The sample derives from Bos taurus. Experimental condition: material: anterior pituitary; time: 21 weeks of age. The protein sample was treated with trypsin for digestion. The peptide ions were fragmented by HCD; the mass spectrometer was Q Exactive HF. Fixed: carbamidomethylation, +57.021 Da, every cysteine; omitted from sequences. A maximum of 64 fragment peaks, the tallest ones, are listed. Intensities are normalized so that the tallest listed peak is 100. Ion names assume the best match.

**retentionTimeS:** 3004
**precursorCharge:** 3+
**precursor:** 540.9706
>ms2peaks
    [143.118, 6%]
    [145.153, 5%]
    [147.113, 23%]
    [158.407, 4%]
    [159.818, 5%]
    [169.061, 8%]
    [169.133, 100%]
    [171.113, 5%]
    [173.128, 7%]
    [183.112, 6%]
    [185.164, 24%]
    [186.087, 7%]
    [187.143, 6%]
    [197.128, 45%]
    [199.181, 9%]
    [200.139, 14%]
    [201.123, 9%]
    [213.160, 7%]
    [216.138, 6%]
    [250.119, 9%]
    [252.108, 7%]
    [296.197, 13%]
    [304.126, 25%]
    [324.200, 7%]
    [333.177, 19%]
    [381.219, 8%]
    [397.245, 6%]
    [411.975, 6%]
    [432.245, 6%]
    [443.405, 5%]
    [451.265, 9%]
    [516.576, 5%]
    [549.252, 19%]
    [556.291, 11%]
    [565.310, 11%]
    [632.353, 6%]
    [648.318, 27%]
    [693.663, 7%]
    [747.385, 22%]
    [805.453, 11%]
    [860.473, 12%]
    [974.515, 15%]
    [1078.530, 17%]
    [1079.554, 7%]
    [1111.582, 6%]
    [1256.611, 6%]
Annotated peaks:
147.113 y1+
169.133 a2+
173.128 VT-CO internal
183.112 VT-H2O internal
185.164 LV-CO internal
197.128 b2+
201.123 VT internal
213.160 LV internal
252.108 HN internal
296.197 b3+
324.200 b6++
333.177 y3+
381.219 b7++
397.245 b4+
451.265 VTIH internal
549.252 y5+
556.291 y10++
648.318 y6+
747.385 y7+
860.473 y8+
974.515 y9+
1111.582 y10+
ID: PVVTIHNLVVSEGEK
Reliability: firm
Modifications: none
Chemical formula: C72H121N19O23
Theoretical neutral mass: 1619.8883 Da
Mass error: +1.0 ppm
Intensity explained: 67%
Backbone bonds with an ion: 11 of 14
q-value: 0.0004
Protein: FRAS1-related extracellular matrix protein 2 (FREM2, F1MFH3)
Stretches of unproven order: P1-V2, S11-E12, G13-E14